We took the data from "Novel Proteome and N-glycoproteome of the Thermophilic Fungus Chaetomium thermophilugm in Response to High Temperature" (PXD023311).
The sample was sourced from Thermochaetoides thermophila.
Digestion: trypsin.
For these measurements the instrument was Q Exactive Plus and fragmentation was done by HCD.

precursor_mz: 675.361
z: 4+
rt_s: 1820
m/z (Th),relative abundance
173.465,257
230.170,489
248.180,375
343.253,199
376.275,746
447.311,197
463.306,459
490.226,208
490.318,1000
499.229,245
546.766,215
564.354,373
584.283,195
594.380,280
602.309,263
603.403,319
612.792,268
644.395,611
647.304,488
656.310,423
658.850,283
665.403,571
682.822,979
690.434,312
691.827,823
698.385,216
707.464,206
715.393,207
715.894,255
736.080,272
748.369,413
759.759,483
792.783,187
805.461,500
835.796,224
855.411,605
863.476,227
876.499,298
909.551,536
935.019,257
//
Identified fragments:
y2	490.32
b12-H2O++	682.82
b12++	691.83
y1	376.28
b15++	855.41
y5	805.46
intact tag	230.17
b11-H2O++	647.30
b11++	656.31
b13++	748.37
y3	603.40
y4	690.43
y6	876.50
b10++	612.79
b7++	499.23
b8-H2O++	546.77
b7-H2O++	490.23
b9++	584.28
Rank 1: [TMT6plex]-DNHQDASIGGSAIVDLADSLNK[TMT6plex]
Match confidence: fairly high
Formula: C108[13C]8H190N30[15N]2O41; Backbone bonds with an ion: 13 of 21; Taxon: Chaetomium thermophilum; Observed mass: 2697.415 Da; Stretches of unproven order: D1-S7, I8-G9, V14-D15